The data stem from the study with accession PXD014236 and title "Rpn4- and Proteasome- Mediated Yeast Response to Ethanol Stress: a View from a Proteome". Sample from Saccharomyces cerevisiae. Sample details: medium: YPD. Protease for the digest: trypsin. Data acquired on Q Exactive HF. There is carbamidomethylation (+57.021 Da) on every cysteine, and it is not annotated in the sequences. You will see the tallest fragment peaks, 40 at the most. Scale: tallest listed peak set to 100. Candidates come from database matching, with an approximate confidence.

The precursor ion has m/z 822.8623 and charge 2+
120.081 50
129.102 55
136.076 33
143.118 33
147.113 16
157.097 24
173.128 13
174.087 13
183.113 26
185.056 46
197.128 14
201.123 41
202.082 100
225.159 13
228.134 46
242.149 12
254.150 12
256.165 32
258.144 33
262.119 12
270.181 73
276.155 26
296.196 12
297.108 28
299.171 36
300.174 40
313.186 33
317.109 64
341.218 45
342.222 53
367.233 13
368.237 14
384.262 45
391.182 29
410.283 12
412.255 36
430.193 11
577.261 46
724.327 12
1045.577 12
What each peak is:
147.113  y1
276.155  y2
391.182  y3
577.261  y4
724.327  y5
202.082  b2
317.109  b3
430.193  b4
129.102  y1-H2O
258.144  y2-H2O
185.056  b2-NH3
174.087  a2
120.081  immonium F
Best hit: NSDLEFNTFWDEK [confident, 99%]
Mods: none | Chemical formula: C74H101N17O26 | Theoretical neutral mass: 1643.7104 Da | Precursor error: -0.2 ppm | Matched intensity: 40% | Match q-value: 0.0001 | Protein: Actin-like protein ARP9 (ARP9, Q05123)